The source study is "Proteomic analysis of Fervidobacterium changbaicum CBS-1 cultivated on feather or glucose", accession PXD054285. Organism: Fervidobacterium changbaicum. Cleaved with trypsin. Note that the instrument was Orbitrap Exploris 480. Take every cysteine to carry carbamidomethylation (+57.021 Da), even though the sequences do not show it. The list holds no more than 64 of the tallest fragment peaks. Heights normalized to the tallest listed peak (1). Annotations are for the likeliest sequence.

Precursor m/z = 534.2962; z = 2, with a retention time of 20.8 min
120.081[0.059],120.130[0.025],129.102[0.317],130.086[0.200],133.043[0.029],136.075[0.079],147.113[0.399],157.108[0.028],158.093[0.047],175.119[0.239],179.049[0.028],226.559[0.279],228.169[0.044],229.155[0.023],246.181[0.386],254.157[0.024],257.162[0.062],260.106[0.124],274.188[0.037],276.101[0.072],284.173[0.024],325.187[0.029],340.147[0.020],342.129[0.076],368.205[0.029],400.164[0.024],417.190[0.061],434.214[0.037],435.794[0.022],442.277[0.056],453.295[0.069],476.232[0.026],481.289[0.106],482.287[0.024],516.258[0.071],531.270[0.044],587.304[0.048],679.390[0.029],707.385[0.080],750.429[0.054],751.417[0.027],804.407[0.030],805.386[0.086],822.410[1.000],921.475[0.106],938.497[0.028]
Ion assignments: 822.410 is b7, 147.113 is y1, 246.181 is y2, 129.102 is y1-H2O, 130.086 is y1-NH3, 481.289 is b4, 921.475 is b8, 805.386 is b7-NH3, 707.385 is b6, 342.129 is internal-PED, 453.295 is a4, 587.304 is y5, 228.169 is y2-H2O, 804.407 is b7-H2O, 679.390 is a6, 368.205 is b3, 325.187 is internal-PNI, 229.155 is y2-NH3
Proposed peptides: {"RPNIPEDVK": 0.99}
PTMs: none
Chemical formula: C46H78N14O15
Precursor mass error: +0.7 ppm
Matched intensity: 65%
Cleavages seen: 5 of 8
Source protein: Dihydrolipoyl dehydrogenase (lpdA, A0ABX5QR84)
Location: 268-276
Observed mass: 1066.578 Da
Order not fixed by the main ion series: R1-N3, P5-E6